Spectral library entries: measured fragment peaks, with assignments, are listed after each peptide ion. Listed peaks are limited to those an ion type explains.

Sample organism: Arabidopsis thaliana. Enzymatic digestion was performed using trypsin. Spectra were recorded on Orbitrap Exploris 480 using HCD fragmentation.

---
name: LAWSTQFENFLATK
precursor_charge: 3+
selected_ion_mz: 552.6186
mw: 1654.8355
peak_mz: [120.081, 157.134, 159.092, 185.129, 248.161, 258.124, 319.199, 345.158, 371.210, 432.283, 458.240, 579.353, 693.394, 822.437, 969.505]
rel: [999, 177, 490, 152, 133, 125, 318, 96, 142, 226, 83, 114, 391, 303, 186]
annotation: ["imm(F)", "a2", "imm(W)", "b2", "y2", "internal AW", "y3", "internal AWS", "b3", "y4", "b4", "y5", "y6", "y7", "y8"]
Estimated confidence: 0.99

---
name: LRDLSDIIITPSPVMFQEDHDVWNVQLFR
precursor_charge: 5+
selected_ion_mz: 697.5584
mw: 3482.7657
peak_mz: [120.081, 157.098, 159.092, 169.134, 175.120, 185.093, 197.129, 201.124, 322.191, 435.275, 563.333, 570.837, 662.405, 700.364, 776.442, 813.451, 926.534, 962.531, 982.464, 1039.607, 1080.529, 1172.569]
rel: [304, 214, 409, 322, 174, 248, 257, 241, 157, 285, 450, 236, 240, 842, 290, 999, 975, 239, 371, 205, 355, 260]
annotation: ["imm(F)", "internal PS-CO", "imm(W)", "internal PV-CO", "y1", "internal PS", "internal PV", "internal LS", "y2", "y3", "y4", "b10++", "y5", "b6", "y6", "b7", "b8", "y7", "y15++", "b9", "y17++", "y19++"]
Estimated confidence: 0.99

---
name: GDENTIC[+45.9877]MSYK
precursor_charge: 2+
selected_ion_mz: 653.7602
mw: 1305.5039
peak_mz: [129.102, 130.087, 136.076, 145.061, 147.113, 173.056, 187.145, 197.129, 215.140, 216.099, 226.083, 244.094, 245.078, 302.100, 310.177, 350.067, 368.078, 397.209, 528.250, 677.247, 790.331, 891.379, 987.413, 988.401, 1005.423]
rel: [298, 140, 200, 229, 337, 423, 82, 84, 77, 109, 120, 134, 92, 84, 274, 79, 79, 384, 225, 999, 484, 379, 88, 146, 289]
annotation: ["y1-H2O", "y1-NH3", "imm(Y)", "a2", "y1", "b2", "internal TI-CO", "internal TI-H2O", "internal TI", "internal NT", "internal EN-H2O", "internal EN", "internal DE", "b3", "y2", "internal C[+45.9877]MS-H2O", "internal C[+45.9877]MS", "y3", "y4", "y5", "y6", "y7", "y8-H2O", "y8-NH3", "y8"]
Estimated confidence: 0.99

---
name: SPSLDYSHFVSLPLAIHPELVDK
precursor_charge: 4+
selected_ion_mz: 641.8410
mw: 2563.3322
peak_mz: [120.081, 129.103, 130.087, 136.076, 147.113, 157.098, 173.129, 185.092, 201.124, 262.141, 272.125, 282.182, 340.188, 419.228, 511.291, 603.330, 616.357, 620.087, 620.334, 620.588, 700.391, 727.384, 794.094, 837.449, 950.539, 1231.711]
rel: [531, 255, 276, 185, 378, 999, 559, 586, 144, 244, 149, 262, 152, 241, 209, 143, 912, 154, 419, 205, 940, 288, 526, 320, 171, 212]
annotation: ["imm(F)", "y1-H2O", "y1-NH3", "imm(Y)", "y1", "a2", "internal SL-CO", "b2", "internal SL", "y2", "b3", "internal PLA", "internal PEL", "y7++", "y9++", "y5", "y11++", "y22++++", "y22++++ iso1", "y22++++ iso2", "y6", "y19+++", "y21+++", "y7", "y8", "y11"]
Estimated confidence: 0.99